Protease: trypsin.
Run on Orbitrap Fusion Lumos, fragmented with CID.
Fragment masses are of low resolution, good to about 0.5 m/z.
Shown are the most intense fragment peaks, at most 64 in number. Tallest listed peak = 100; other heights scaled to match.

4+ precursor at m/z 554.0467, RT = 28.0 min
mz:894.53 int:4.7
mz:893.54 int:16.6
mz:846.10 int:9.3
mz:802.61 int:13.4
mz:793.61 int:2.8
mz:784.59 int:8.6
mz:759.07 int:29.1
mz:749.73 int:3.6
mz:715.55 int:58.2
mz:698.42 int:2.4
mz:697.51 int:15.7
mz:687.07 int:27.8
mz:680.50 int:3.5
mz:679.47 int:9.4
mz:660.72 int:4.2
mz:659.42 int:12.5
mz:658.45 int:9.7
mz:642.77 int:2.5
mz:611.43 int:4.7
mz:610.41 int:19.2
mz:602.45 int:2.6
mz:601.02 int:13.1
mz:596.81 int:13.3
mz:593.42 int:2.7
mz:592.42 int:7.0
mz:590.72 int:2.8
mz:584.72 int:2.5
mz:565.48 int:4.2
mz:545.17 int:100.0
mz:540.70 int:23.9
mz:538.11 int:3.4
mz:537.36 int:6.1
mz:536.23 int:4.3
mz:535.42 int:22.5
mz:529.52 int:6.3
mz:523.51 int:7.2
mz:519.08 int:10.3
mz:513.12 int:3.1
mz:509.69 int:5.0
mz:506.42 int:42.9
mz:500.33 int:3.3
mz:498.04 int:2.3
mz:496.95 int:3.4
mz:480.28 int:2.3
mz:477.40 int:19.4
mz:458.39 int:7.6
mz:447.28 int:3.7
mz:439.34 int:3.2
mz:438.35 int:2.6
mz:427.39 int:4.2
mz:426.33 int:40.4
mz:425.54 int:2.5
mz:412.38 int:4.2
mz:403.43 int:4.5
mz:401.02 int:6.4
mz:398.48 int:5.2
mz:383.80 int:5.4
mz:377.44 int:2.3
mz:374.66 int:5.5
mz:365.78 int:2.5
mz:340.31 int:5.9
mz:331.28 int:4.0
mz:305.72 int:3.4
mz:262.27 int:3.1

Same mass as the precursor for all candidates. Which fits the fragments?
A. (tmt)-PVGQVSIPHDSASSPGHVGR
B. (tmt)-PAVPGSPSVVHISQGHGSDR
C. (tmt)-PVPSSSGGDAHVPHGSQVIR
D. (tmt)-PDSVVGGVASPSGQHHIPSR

Option C. b and y ions with a match: 9 for A, 7 for B, 33 for C and 13 for D.

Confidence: very strong, 99%
Marked peaks: 426.33 (b2), 427.39 (b2 iso1), 477.40 (y14^3), 506.42 (y15^3), 519.08 (b14^3), 523.51 (b3), 535.42 (y16^3), 565.48 (y10^2), 596.81 (y18^3), 601.02 (y11^2), 602.45 (y5), 610.41 (b4), 658.45 (y12^2), 659.42 (y6), 679.47 (b5-H2O), 680.50 (b5-H2O iso1), 687.07 (y13^2), 697.51 (b5), 698.42 (b5 iso1), 715.55 (y14^2), 759.07 (y15^2), 784.59 (b6), 802.61 (y16^2), 846.10 (y17^2), 893.54 (y8)